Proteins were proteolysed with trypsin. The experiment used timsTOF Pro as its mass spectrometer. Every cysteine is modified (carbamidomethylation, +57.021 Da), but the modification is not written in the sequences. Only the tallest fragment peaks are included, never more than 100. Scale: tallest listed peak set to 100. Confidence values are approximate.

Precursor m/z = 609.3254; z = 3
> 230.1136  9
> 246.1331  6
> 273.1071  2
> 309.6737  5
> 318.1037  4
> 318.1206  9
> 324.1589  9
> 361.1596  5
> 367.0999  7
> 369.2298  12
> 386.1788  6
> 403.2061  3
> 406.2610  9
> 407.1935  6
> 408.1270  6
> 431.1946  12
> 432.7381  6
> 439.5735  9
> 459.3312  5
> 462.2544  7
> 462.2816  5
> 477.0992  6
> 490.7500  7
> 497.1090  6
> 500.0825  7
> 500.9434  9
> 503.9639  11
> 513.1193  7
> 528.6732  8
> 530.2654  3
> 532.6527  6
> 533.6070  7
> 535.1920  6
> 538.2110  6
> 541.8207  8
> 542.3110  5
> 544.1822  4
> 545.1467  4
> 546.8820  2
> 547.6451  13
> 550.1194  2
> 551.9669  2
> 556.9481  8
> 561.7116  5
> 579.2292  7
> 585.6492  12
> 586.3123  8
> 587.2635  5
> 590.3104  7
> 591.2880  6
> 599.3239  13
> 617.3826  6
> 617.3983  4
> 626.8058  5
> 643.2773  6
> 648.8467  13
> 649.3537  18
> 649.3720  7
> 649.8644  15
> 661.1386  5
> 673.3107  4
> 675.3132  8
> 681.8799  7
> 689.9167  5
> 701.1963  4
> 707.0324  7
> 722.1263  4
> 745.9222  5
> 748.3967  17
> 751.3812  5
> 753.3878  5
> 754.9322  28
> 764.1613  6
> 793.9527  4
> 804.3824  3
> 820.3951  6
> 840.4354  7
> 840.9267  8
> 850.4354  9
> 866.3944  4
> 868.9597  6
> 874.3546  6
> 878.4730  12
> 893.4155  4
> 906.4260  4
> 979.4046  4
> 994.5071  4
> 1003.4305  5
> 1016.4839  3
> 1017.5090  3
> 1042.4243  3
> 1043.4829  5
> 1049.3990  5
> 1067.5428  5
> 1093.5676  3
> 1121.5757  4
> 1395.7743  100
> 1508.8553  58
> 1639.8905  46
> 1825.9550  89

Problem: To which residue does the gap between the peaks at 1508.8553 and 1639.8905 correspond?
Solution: Observed difference: 131.0352. Matching residue: methionine (M). Residue mass: 131.0405.

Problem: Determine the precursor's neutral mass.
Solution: A neutral mass of 1824.954 Da follows from (m/z − 1.00728) × 3.

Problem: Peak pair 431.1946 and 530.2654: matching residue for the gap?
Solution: Measured gap 99.0708 versus residue mass 99.0684: a match to valine (V).

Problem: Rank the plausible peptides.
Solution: ADMIVVDRDGHSAALKK
Probability correct: 99%

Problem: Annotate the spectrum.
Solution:
1395.7743  y13
1825.9550  precursor
1508.8553  y14
1639.8905  y15
754.9322  y14^2
649.3537  y12^2 M+1
599.3239  y11^2
648.8467  y12^2
431.1946  b4
585.6492  y16^3
230.1136  internal SAA
675.3132  b13-H2O^2
590.3104  y11-H2O^2
840.4354  b16^2
868.9597  y16-H2O^2
459.3312  y4
745.9222  y14-H2O^2
617.3983  y6
530.2654  b5